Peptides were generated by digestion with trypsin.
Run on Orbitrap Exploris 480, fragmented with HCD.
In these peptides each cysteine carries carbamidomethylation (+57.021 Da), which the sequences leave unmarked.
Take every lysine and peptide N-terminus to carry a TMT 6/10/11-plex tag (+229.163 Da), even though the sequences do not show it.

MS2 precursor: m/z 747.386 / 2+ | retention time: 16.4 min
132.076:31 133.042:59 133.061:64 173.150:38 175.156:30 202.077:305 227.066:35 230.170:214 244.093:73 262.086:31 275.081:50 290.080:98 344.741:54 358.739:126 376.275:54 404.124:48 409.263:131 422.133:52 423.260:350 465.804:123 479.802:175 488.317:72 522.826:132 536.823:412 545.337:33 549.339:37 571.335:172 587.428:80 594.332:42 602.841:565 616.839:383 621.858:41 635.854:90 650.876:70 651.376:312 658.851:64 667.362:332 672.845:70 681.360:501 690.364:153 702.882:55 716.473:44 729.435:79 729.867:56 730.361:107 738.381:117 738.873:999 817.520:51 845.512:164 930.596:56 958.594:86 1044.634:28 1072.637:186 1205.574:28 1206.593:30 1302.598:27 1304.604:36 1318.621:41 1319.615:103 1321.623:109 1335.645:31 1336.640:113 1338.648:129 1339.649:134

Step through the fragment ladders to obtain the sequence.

Converting the precursor at m/z 747.386 (2+) to neutral mass gives 1492.757 Da.

b series, reading in from the N-terminus, initial value a proton (1.007):
b1 587.428: +586.421 = K(+229.16) with the terminal +229.16
b2 716.473: +129.045 = E
b3 845.512: +129.039 = E
b4 958.594: +113.082 = L/I
b5 1072.637: +114.043 = N
Last b ion to MH+ minus water: 403.12 = a gap that this step does not resolve

Partial sequence: KEELN(403.12 Da). Each L may be isoleucine.

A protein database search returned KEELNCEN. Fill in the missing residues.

C[+57.0215]EN accounts for the 403.12 gap (calc. 403.116).
Calculated mass 1492.760 Da; observed 1492.757 Da.

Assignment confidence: almost certain, 99%
Fragment assignments: precursor-NH3^2 738.873, b7^2 681.360, b5^2 536.823, b6^2 616.839, intact tag 230.170, b5 1072.637, b4^2 479.802, b3 845.512, precursor-H2O^2 738.381, int CE 290.080, b4 958.594, b1 587.428, y2-H2O 244.093, b7-NH3^2 672.845, y1 133.061, imm. C(cam) 133.042, a4 930.596, y3 422.133, a3 817.520, int NC 275.081, y3-H2O 404.124, b2 716.473, int CE-CO 262.086